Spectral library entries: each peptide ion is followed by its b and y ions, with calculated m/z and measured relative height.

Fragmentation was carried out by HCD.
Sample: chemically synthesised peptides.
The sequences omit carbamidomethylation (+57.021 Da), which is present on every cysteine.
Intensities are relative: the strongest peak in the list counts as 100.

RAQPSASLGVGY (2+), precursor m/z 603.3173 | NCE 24
ion at 182.081, 27 [y1]
ion at 228.146, 1 [b2]
ion at 239.103, 75 [y2]
ion at 338.171, 11 [y3]
ion at 349.683, 1 [b7^2]
ion at 356.204, 23 [b3]
ion at 395.193, 13 [y4]
ion at 406.225, 5 [b8^2]
ion at 434.735, 62 [b9^2]
ion at 484.270, 37 [b10^2]
ion at 508.277, 6 [y5]
ion at 512.780, 30 [b11^2]
ion at 540.289, 3 [b5]
ion at 595.309, 4 [y6]
ion at 611.326, 13 [b6]
ion at 698.358, 15 [b7]
ion at 811.442, 33 [b8]
ion at 850.430, 12 [y9]
ion at 868.464, 100 [b9]
ion at 967.532, 74 [b10]
ion at 1024.553, 20 [b11]

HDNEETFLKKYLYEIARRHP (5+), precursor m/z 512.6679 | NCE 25
ion at 116.071, 5 [y1]
ion at 253.093, 5 [b2]
ion at 313.114, 7 [b5^2]
ion at 363.638, 5 [b6^2]
ion at 367.136, 11 [b3]
ion at 375.230, 2 [y6^2]
ion at 439.751, 9 [y7^2]
ion at 439.907, 5 [y10^3]
ion at 496.179, 52 [b4]
ion at 506.924, 2 [b12^3]
ion at 521.283, 30 [y8^2]
ion at 525.304, 11 [y12^3]
ion at 562.998, 32 [y13^3]
ion at 577.825, 16 [y9^2]
ion at 612.021, 61 [y14^3]
ion at 621.809, 7 [b10^2]
ion at 625.221, 27 [b5]
ion at 645.704, 100 [y15^3]
ion at 659.357, 11 [y10^2]
ion at 688.718, 14 [y16^3]
ion at 723.404, 9 [y11^2]
ion at 726.269, 7 [b6]
ion at 787.452, 2 [y12^2]
ion at 873.337, 2 [b7]

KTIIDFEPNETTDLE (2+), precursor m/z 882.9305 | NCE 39
ion at 148.060, 67 [y1]
ion at 230.150, 32 [b2]
ion at 261.145, 79 [y2]
ion at 343.234, 40 [b3]
ion at 456.318, 59 [b4]
ion at 571.345, 54 [b5]
ion at 594.301, 6 [b10^2]
ion at 718.413, 29 [b6]
ion at 847.456, 100 [b7]
ion at 918.405, 4 [y8]
ion at 944.509, 5 [b8]
ion at 1058.552, 21 [b9]
ion at 1187.594, 9 [b10]

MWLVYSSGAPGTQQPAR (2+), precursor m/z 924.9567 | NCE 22
ion at 175.119, 3 [y1]
ion at 318.127, 17 [b2]
ion at 343.209, 13 [y3]
ion at 431.211, 31 [b3]
ion at 471.267, 6 [y4]
ion at 530.280, 18 [b4]
ion at 599.326, 4 [y5]
ion at 693.343, 10 [b5]
ion at 700.374, 3 [y6]
ion at 709.855, 2 [y14^2]
ion at 757.395, 3 [y7]
ion at 766.397, 5 [y15^2]
ion at 780.375, 5 [b6]
ion at 854.448, 100 [y8]
ion at 867.407, 3 [b7]
ion at 925.485, 50 [y9]
ion at 982.506, 24 [y10]
ion at 995.466, 30 [b9]
ion at 1069.538, 20 [y11]
ion at 1156.571, 35 [y12]
ion at 1319.634, 41 [y13]
ion at 1418.702, 15 [y14]
ion at 1506.705, 5 [b14]
ion at 1531.786, 4 [y15]

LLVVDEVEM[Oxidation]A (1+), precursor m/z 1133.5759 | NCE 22
ion at 237.090, 12 [y2]
ion at 326.244, 17 [b3]
ion at 366.133, 23 [y3]
ion at 425.312, 9 [b4]
ion at 465.201, 14 [y4]
ion at 540.339, 9 [b5]
ion at 594.244, 15 [y5]
ion at 669.382, 100 [b6]
ion at 709.271, 35 [y6]
ion at 768.450, 93 [b7]
ion at 808.339, 24 [y7]
ion at 897.493, 67 [b8]
ion at 907.408, 19 [y8]
ion at 1044.528, 99 [b9]

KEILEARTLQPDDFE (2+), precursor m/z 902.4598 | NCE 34
ion at 148.060, 20 [y1]
ion at 258.145, 29 [b2]
ion at 295.129, 36 [y2]
ion at 371.229, 37 [b3]
ion at 410.156, 5 [y3]
ion at 471.274, 3 [b8^2]
ion at 484.313, 14 [b4]
ion at 527.816, 3 [b9^2]
ion at 591.846, 22 [b10^2]
ion at 613.356, 9 [b5]
ion at 622.235, 83 [y5]
ion at 640.372, 5 [b11^2]
ion at 684.393, 9 [b6]
ion at 697.886, 5 [b12^2]
ion at 750.294, 3 [y6]
ion at 755.399, 28 [b13^2]
ion at 828.933, 7 [b14^2]
ion at 840.494, 12 [b7]
ion at 941.541, 11 [b8]
ion at 1054.625, 32 [b9]
ion at 1120.527, 8 [y9]
ion at 1182.684, 100 [b10]
ion at 1191.564, 24 [y10]
ion at 1320.607, 20 [y11]
ion at 1394.764, 4 [b12]
ion at 1433.691, 13 [y12]
ion at 1509.791, 4 [b13]
ion at 1546.775, 4 [y13]

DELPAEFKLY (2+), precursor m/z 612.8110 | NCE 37
ion at 182.081, 10 [y1]
ion at 245.077, 100 [b2]
ion at 295.165, 4 [y2]
ion at 358.161, 3 [b3]
ion at 423.260, 10 [y3]
ion at 434.234, 17 [y7^2]
ion at 570.329, 4 [y4]
ion at 699.371, 2 [y5]
ion at 770.408, 4 [y6]
ion at 867.461, 6 [y7]

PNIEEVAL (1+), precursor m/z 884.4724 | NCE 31
ion at 203.139, 3 [y2]
ion at 212.103, 100 [b2]
ion at 325.187, 62 [b3]
ion at 454.230, 45 [b4]
ion at 583.272, 74 [b5]
ion at 682.341, 28 [b6]
ion at 753.378, 7 [b7]

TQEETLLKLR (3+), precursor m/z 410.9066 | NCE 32
ion at 175.119, 45 [y1]
ion at 208.653, 4 [y3^2]
ion at 230.114, 24 [b2]
ion at 265.195, 12 [y4^2]
ion at 288.203, 43 [y2]
ion at 321.737, 10 [y5^2]
ion at 359.156, 2 [b3]
ion at 372.261, 24 [y6^2]
ion at 416.298, 98 [y3]
ion at 436.782, 12 [y7^2]
ion at 488.199, 1 [b4]
ion at 501.303, 17 [y8^2]
ion at 529.382, 100 [y4]
ion at 565.332, 2 [y9^2]
ion at 642.466, 37 [y5]
ion at 743.514, 40 [y6]
ion at 872.556, 15 [y7]
ion at 1001.599, 3 [y8]

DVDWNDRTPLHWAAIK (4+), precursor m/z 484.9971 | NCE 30
ion at 147.113, 36 [y1]
ion at 215.103, 23 [b2]
ion at 260.197, 11 [y2]
ion at 331.234, 6 [y3]
ion at 363.208, 23 [y6^2]
ion at 402.271, 15 [y4]
ion at 468.277, 4 [y8^2]
ion at 474.593, 4 [y12^3]
ion at 536.620, 32 [y13^3]
ion at 574.962, 100 [y14^3]
ion at 588.350, 32 [y5]
ion at 596.851, 6 [y10^2]
ion at 654.365, 6 [y11^2]
ion at 711.386, 43 [y12^2]
ion at 725.409, 17 [y6]
ion at 838.493, 4 [y7]
ion at 911.473, 4 [y15^2]